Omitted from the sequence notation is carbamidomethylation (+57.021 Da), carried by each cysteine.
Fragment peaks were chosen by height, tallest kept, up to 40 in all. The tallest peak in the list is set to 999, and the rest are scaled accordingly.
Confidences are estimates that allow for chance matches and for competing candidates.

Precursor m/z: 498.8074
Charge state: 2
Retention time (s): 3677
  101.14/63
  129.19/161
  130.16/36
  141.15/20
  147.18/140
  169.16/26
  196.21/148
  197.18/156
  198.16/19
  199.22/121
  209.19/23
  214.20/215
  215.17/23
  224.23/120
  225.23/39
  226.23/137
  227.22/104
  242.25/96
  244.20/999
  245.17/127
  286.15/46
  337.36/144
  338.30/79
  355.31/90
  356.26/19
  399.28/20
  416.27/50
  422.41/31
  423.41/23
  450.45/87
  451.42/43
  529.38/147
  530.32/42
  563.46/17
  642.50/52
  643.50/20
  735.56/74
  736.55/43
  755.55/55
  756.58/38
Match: QLLIIGDPK, 0.99
Modifications: none
Molecular formula: C46H81N11O13
Explained intensity: 71%
Cleavages seen: 6 of 8
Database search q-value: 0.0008
Cleavage: one end was not made by the enzyme
Order taken from the database: Q1-L2, G6-D7
Assignments:
ion	m/z
a(1)	101.14
y(1)-H2O	129.19
y(1)	147.18
a(2)	214.20
b(2)-H2O	224.23
y(2)-H2O	226.23
b(2)	242.25
y(2)	244.20
b(3)-H2O	337.36
b(3)	355.31
b(3) 13C	356.26
y(4)-NH3	399.28
y(4)	416.27
b(4)-H2O	450.45
y(5)	529.38
y(5) 13C	530.32
b(5)-H2O	563.46
y(6)	642.50
y(6) 13C	643.50
b(7)-H2O	735.56
y(7)	755.55

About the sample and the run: Proteolytic enzyme: trypsin. Dissociation method: HCD. Low-resolution MS/MS; allow 0.5 m/z on fragment masses.